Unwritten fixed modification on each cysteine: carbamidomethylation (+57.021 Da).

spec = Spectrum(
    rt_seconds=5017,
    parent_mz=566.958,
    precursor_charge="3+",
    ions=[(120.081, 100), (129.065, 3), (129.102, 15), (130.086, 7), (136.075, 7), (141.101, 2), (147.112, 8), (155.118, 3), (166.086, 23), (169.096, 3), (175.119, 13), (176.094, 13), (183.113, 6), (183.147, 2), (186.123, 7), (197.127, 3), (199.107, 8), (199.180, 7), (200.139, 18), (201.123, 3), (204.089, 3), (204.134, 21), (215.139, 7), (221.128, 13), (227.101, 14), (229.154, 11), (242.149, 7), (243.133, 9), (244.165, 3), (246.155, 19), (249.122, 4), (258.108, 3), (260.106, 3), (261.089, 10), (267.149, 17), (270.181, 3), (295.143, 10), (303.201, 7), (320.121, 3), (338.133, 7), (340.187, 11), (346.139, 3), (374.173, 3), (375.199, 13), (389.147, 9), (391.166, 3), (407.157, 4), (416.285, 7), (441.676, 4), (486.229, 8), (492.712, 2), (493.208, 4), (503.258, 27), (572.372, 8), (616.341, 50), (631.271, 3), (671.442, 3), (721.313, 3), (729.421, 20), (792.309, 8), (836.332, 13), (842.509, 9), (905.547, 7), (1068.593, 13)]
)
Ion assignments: {"b2": 129.065, "y1": 175.119, "y2": 246.155, "b3": 260.106, "LEP internal": 340.187, "MEL internal": 374.173, "y3": 375.199, "b4": 389.147, "y4-NH3": 486.229, "y4": 503.258, "y5": 616.341, "b6": 631.271, "y6": 729.421, "y7": 842.509, "y9": 1068.593}
Putative IDs:
  GAMELEPELLLQEAR, strong
Modifications: none
Molecular formula: C73H123N19O25S
Share of listed intensity explained: 31%
Protein match: Cytokine receptor-like factor 3 (CRLF3, Q8IUI8)
Protein positions: 3-17
Species: Homo sapiens
Measured neutral mass: 1697.852 Da
Residues whose order the peaks leave open: G1-A2, L5-E6, P7-E8

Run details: The sample comes from Homo sapiens. Experimental condition: clinical group: rheumatoid arthritis; material: CD4+ T cells; treatment: tocilizumab; time: 4 months; method: LC-MS/MS Q Exactive. Proteins were cut into peptides with trypsin. Fragmentation used: HCD.